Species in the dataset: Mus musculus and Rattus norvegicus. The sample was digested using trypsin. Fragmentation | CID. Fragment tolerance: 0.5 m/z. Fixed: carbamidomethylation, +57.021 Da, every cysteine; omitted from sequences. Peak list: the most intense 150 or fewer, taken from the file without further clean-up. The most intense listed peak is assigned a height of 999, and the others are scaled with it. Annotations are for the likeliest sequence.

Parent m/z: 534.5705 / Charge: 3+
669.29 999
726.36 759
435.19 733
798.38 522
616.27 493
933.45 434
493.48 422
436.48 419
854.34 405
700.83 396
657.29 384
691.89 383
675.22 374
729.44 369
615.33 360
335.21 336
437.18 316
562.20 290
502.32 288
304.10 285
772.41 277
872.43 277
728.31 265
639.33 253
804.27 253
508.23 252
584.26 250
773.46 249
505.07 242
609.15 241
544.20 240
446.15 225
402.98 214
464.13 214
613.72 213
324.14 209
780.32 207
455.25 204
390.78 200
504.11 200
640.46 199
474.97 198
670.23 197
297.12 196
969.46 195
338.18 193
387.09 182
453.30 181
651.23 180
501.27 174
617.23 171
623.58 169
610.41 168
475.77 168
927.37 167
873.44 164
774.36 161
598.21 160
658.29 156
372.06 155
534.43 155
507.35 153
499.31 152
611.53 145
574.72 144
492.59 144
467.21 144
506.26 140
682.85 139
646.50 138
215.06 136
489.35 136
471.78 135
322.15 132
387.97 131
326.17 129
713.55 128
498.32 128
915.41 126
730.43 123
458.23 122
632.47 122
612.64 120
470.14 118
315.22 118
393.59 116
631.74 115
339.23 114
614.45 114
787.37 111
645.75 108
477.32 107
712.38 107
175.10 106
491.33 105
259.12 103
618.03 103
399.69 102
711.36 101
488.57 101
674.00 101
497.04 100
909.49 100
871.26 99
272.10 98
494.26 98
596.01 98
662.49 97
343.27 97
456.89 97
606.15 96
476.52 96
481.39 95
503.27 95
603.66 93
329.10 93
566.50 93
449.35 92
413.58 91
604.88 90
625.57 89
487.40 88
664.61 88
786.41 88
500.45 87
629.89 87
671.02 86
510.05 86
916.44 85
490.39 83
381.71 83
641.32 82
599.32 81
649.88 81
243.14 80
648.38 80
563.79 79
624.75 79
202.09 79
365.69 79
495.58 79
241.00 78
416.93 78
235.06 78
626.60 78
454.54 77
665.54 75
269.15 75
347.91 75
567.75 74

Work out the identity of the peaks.
175.10 y1 +R, 304.10 y2 +E, 435.19 y3 +M, 669.29 y5 +FS, 335.21 y5++, 798.38 y6 +E, 399.69 y6++, 927.37 y7 +E, 613.72 y9++ +WL, 657.29 y10++ +S, 700.83 y11++ +S, 202.09 b2 +SN, 562.20 b5 +SSW, 675.22 b6 +L, 338.18 b6++, 804.27 b7 +E, 933.45 b8 +E, 467.21 b8++, 584.26 b10++ +FS, 649.88 b11++ +M, 272.10 b3-NH3, 544.20 b5-H2O, 670.23 y5 isotope

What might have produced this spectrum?
SNSSWLEEFSMER
Match probability: 99%

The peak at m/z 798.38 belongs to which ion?
m/z: 798.38 | Ion: y6 | Description: the last 6 residues (EFSMER), charge 1+

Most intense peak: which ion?
The ion y5 accounts for m/z 669.29: the last 5 residues (FSMER), charge 1+.

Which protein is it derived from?
Voltage-dependent R-type calcium channel subunit alpha-1E (Cacna1e, Q61290, Mus musculus), residues 1989 to 2001 (not unique: other genes encoding it, 1).